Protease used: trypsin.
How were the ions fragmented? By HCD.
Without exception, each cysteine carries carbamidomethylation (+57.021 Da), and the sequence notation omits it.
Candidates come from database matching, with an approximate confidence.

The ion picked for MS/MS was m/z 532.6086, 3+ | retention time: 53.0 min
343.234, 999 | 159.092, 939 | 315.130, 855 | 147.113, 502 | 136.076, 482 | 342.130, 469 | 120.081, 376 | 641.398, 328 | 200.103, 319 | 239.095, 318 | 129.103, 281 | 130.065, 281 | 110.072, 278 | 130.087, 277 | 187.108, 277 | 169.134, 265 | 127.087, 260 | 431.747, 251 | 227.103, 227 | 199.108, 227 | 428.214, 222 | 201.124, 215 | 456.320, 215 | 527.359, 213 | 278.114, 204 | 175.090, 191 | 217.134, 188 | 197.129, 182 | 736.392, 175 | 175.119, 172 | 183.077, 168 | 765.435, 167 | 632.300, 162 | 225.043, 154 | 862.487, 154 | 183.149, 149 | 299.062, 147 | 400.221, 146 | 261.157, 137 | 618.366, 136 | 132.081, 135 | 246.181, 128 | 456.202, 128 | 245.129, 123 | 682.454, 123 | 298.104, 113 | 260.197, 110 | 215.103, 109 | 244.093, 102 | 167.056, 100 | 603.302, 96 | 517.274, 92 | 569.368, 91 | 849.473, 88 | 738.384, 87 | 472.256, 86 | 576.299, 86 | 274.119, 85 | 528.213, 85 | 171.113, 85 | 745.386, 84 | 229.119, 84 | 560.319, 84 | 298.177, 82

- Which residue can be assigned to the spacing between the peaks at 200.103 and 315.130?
  The gap is 115.027, which matches aspartate (D), residue mass 115.027.

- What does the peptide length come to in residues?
  14 residues.

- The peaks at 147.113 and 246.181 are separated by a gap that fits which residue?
  The gap amounts to 99.068; the matching residue is valine (V) at residue mass 99.068.

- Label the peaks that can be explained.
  {"129.103": "y1-H2O", "130.087": "y1-NH3", "147.113": "y1", "159.092": "W immonium", "183.077": "b2-NH3", "200.103": "b2", "246.181": "y2", "298.104": "b3-NH3", "315.130": "b3", "342.130": "int. PED", "343.234": "y3", "400.221": "a4", "428.214": "b4", "456.320": "y4", "527.359": "y5", "528.213": "int. PEDW", "641.398": "y6"}

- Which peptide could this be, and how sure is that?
  1. AQDLPEDWNALPVK	99%

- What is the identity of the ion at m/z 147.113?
  Identity of m/z 147.113: y1 - the last residue (K), charge 1+.

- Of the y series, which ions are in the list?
  y1, y2, y3, y4, y5 and y6.

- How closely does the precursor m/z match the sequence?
  With a calculated m/z of 532.6070, the error comes to +3.0 ppm.

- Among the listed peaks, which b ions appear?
  b2, b3 and b4.